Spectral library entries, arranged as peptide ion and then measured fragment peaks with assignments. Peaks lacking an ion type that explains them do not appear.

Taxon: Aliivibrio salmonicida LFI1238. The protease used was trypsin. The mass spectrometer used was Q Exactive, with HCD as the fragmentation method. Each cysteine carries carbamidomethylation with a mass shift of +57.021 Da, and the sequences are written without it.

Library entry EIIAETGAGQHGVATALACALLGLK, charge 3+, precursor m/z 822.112
```
171.113 : 7 int VA
173.092 : 6 int AT
185.128 : 15 int IA
201.087 : 12 int AE
215.139 : 100 a2
225.123 : 13 b2-H2O
243.134 : 57 b2
260.197 : 7 y2
314.171 : 9 int IAE
317.218 : 25 y3
338.207 : 26 b3-H2O
356.218 : 11 b3
409.244 : 7 b4-H2O
430.302 : 16 y4
543.386 : 7 y5
614.424 : 6 y6
747.927 : 6 y15++
774.454 : 12 y7
845.491 : 16 y8
904.497 : 9 y19++
955.020 : 13 y20++
958.577 : 11 y9
1011.036 : 6 y21-NH3++
1029.615 : 8 y10
1055.060 : 15 y22++
1111.603 : 9 y23++
1130.662 : 9 y11
1201.699 : 14 y12
1357.789 : 15 y14
1494.848 : 6 y15
```
Certainty: 0.99

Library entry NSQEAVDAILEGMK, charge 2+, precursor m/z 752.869
```
129.102 : 56 y1-H2O
130.086 : 25 y1-NH3
147.113 : 48 y1
174.087 : 42 a2
202.082 : 59 b2
216.098 : 44 int SQ
258.108 : 36 int QE
300.155 : 36 int EAV
312.132 : 33 b3-H2O
313.114 : 31 b3-NH3
330.141 : 56 b3
335.175 : 71 y3
459.184 : 26 b4
464.217 : 48 y4
577.302 : 66 y5
643.327 : 30 y12-H2O++
690.385 : 24 y6
761.422 : 44 y7
876.449 : 100 y8
975.517 : 57 y9
1046.555 : 63 y10
1175.598 : 42 y11
```
Certainty: 0.99

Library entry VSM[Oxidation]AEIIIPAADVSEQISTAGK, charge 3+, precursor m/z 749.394
```
169.097 : 55 b2-H2O
173.129 : 16 int IS-CO
187.108 : 16 b2
201.123 : 16 int IS
204.134 : 30 y2
235.075 : 16 int SM[Oxidation]
240.134 : 37 int PAA
258.108 : 13 int EQ
275.171 : 26 y3
306.112 : 12 int SM[Oxidation]A
314.171 : 13 int AEI
345.140 : 16 int SEQ
355.161 : 100 int PAAD
376.219 : 26 y4
435.154 : 16 int SM[Oxidation]AE
454.230 : 19 int PAADV
463.251 : 53 y5
534.223 : 21 b5
576.336 : 24 y6
629.295 : 18 b6-H2O
647.307 : 49 b6
687.350 : 27 y14++
704.394 : 18 y7
760.390 : 53 b7
833.434 : 18 y8
873.476 : 22 b8
920.468 : 86 y9
1019.538 : 19 y10
1134.562 : 20 y11
1205.602 : 28 y12
1373.692 : 31 y14
```
Certainty: 0.99

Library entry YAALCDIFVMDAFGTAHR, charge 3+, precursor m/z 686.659
```
175.119 : 40 y1
207.113 : 95 a2
235.108 : 100 b2
306.145 : 48 b3
389.149 : 58 int LCD
541.284 : 63 y5
688.353 : 40 y6
759.389 : 58 y7
874.417 : 57 y8
1005.457 : 69 y9
1104.526 : 36 y10
1251.596 : 46 y11
```
Certainty: 0.99